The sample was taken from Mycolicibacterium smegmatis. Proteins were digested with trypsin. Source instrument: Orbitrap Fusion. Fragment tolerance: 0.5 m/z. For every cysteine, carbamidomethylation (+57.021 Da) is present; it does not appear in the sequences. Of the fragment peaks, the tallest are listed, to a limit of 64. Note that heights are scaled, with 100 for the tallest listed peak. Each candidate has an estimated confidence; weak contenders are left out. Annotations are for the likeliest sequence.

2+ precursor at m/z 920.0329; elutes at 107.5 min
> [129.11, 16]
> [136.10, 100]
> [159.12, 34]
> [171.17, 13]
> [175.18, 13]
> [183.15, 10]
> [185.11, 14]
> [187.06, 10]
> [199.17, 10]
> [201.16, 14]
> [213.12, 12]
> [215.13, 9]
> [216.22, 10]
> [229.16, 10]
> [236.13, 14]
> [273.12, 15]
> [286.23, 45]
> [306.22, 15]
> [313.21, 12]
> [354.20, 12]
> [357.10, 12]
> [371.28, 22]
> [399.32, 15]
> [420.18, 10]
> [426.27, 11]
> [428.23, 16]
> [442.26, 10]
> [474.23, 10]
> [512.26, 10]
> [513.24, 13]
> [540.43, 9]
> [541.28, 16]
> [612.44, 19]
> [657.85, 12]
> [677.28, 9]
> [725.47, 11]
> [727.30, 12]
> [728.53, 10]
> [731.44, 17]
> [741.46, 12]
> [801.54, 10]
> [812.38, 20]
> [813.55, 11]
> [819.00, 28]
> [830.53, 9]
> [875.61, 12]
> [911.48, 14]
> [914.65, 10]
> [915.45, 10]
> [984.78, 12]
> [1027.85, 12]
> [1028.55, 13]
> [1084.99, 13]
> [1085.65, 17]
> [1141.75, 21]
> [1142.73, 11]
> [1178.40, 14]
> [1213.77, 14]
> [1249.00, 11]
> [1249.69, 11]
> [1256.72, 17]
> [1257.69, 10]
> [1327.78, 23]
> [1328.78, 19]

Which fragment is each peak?
  286.23 b3+
  1327.78 y13+
  371.28 a4+
  1141.75 y11+
  812.38 b9+
  1328.78 y13+ 13C
  1256.72 y12+
  399.32 b4+
  175.18 y1+
  171.17 b2+
  813.55 y7+
  1142.73 y11+ 13C
  914.65 y8+
  1257.69 y12+ 13C
  512.26 b5+

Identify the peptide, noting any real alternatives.
IGDLLADGGLTGELLILR [firm]